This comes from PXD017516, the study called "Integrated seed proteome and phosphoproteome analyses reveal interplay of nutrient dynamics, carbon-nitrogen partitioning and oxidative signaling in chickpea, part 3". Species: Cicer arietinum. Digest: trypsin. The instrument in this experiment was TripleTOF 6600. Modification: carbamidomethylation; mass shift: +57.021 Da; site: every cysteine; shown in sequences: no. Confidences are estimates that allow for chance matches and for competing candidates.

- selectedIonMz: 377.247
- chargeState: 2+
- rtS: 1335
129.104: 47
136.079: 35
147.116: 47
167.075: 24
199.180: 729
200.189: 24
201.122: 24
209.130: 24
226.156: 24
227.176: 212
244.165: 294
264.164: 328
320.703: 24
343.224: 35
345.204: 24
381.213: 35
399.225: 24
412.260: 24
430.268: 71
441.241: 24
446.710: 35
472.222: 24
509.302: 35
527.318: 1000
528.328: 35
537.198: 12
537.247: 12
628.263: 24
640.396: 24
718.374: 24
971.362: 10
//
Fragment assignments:
a2: 199.180
y2-H2O: 226.156
b2: 227.176
y2: 244.165
y5++: 264.164
y6++: 320.703
PSVP internal: 381.213
y4-H2O: 412.260
y4: 430.268
y5-H2O: 509.302
y5: 527.318
y6: 640.396
Leading candidate: LIPSVPK
Confidence: 0.30
Alternatives: LLPSVPK [0.30]; ILPSVPK [0.30]
Observed mass: 752.479 Da